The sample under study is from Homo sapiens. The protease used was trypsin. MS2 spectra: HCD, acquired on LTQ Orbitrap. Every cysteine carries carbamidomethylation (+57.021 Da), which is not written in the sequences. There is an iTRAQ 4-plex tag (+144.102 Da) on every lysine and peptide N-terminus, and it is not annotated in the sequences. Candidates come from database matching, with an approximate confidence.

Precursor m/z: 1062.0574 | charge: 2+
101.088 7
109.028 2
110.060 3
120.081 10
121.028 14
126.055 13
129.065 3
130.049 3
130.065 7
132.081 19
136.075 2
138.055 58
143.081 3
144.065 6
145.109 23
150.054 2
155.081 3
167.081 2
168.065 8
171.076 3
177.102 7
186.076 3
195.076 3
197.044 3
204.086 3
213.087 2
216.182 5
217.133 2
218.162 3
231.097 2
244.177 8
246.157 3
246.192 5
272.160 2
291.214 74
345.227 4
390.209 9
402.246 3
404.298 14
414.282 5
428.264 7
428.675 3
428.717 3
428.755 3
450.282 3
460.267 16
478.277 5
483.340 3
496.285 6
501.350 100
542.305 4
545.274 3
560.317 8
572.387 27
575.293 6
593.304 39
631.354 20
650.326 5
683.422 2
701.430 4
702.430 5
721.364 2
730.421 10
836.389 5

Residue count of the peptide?
18 residues long.

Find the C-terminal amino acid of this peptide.
Lysine (K)

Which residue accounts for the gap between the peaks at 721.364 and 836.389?
With a residue mass of 115.027, aspartate (D) matches the gap of 115.025.

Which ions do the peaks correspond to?
Imm-F: 120.081
int GA: 129.065
cleaved tag: 145.109
int TE-H2O: 213.087
a1: 216.182
int TE: 231.097
b1: 244.177
y1: 291.214
y2: 404.298
a3: 450.282
b3-H2O: 460.267
b3: 478.277
y3-H2O: 483.340
y3: 501.350
y4: 572.387
b4-H2O: 575.293
b4: 593.304
b5: 650.326
y5-H2O: 683.422
y5: 701.430
b6: 721.364
b7: 836.389

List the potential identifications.
VFSN(deam)GADLSGVTEEAPLK
Conf.: 99%

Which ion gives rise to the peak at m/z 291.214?
The m/z 291.214 peak is y1, meaning the last residue (K), charge 1+.

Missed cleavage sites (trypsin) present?
It has none.

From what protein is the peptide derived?
Alpha-1-antitrypsin (SERPINA1, P01009), residues 335 to 352.